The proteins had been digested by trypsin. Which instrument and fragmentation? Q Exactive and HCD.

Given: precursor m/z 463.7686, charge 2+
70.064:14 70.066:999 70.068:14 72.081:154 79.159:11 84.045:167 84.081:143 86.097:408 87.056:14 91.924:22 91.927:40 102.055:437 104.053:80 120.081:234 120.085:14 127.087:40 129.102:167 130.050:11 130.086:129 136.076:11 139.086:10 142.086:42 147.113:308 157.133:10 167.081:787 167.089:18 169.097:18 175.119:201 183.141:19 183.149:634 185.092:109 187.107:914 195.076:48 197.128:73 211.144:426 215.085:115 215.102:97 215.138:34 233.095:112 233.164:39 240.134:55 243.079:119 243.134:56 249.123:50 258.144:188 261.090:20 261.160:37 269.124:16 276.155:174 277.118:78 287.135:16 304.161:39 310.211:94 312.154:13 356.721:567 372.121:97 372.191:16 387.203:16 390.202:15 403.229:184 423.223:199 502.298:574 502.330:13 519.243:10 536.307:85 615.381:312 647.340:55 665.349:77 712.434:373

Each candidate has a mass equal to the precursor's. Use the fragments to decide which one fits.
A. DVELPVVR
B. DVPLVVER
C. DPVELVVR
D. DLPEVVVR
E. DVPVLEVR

Option: B; peptide: DVPLVVER. Matched fragment ions of the b and y series: 4 for A, 9 for B, 3 for C, 1 for D and 7 for E.

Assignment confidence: high, 99%
Fragment assignments: {"175.12": "y1", "304.16": "y2", "403.23": "y3", "502.30": "y4", "615.38": "y5", "712.43": "y6", "356.72": "y6²⁺", "215.10": "b2", "312.15": "b3", "287.14": "y2-NH3", "187.11": "a2", "183.15": "internal PL-CO", "197.13": "internal VP", "211.14": "internal PL", "310.21": "internal VPL", "70.07": "P immonium", "72.08": "V immonium", "84.05": "E-H2O immonium", "86.10": "L/I immonium", "102.06": "E immonium"}